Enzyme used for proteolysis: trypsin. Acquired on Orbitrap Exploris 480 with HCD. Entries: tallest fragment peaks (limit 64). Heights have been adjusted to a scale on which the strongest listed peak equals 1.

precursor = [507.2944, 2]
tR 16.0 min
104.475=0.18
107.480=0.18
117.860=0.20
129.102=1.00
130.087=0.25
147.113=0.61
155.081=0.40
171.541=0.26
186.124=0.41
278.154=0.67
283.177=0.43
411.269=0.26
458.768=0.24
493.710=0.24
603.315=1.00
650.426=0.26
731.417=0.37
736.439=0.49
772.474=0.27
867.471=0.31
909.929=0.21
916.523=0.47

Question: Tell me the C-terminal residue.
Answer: Lysine (K).

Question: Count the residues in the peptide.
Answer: A total of 9 residues.

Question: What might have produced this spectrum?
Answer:
1. PGKKPVEMK | 99%

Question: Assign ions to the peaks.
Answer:
mz,ion
129.102,y1-H2O
603.315,y5
278.154,y2
147.113,y1
736.439,b7
916.523,y8
283.177,b3
186.124,internal-GK
155.081,b2
731.417,y6
867.471,b8
411.269,b4
130.087,y1-NH3
458.768,y8(2+)

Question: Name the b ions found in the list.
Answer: b2, b3, b4, b7 and b8.

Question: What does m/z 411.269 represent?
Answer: Peak m/z 411.269 -> b4: the first 4 residues (PGKK), charge 1+.

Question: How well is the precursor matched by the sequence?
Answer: The theoretical value, m/z 507.2942, yields a relative error of +0.3 ppm.

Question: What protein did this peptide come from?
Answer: Propanediol dehydratase medium subunit PduD (pduD, A0A4P9C8G2), residues 211 to 219.